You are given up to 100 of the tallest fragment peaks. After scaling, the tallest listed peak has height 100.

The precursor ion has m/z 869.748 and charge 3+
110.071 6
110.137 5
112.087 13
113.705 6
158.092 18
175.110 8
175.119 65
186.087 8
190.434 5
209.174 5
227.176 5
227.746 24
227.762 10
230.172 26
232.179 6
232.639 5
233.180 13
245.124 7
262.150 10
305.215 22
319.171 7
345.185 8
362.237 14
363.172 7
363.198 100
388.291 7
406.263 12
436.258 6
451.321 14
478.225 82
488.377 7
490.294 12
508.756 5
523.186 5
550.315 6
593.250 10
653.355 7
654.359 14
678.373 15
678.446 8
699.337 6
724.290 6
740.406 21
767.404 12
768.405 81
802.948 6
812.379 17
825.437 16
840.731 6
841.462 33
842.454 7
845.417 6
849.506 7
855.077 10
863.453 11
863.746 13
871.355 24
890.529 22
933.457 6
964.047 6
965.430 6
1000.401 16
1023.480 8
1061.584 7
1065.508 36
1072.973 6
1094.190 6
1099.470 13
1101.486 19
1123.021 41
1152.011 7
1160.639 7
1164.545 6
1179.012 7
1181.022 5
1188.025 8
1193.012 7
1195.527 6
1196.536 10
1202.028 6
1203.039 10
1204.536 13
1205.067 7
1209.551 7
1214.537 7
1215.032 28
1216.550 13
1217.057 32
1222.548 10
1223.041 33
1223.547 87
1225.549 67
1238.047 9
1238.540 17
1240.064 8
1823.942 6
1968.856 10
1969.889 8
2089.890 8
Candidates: {"(+304.21)-TGSQGQC(+57.02)TQVRVEFMDDTSR with an M+1 precursor": "weak", "(+304.21)-TGSQGQC(+57.02)TQ(+0.98)VRVEFMDDTSR": "weak"}
Deamidation and a 13C precursor both add about 1 Da.
Protein's organism: Homo sapiens | Precursor neutral mass: 2606.222 Da (M+1 peak)
What each peak is (best match): Imm-R-NH3 at 112.087 | y1-NH3 at 158.092 | y1 at 175.119 | y2-NH3 at 245.124 | y2 at 262.150 | cleaved tag at 305.215 | y3-H2O at 345.185 | y3 at 363.198 | b1 at 406.263 | y4 at 478.225 | int EFMD at 523.186 | b3 at 550.315 | y5 at 593.250 | b4 at 678.373 | y6 at 724.290 | b6 at 863.453 | y7 at 871.355 | b14-NH3^2 at 933.457 | y8 at 1000.401 | b7 at 1023.480 | y9 at 1099.470 | b19^2 at 1216.550 | b19^2+i at 1217.057 | y10-NH3 at 1238.540

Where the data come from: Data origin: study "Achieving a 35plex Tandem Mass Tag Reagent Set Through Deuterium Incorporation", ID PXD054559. Derived from Homo sapiens. Experimental condition: material: cells. Protease used: trypsin. How were the ions fragmented? By HCD.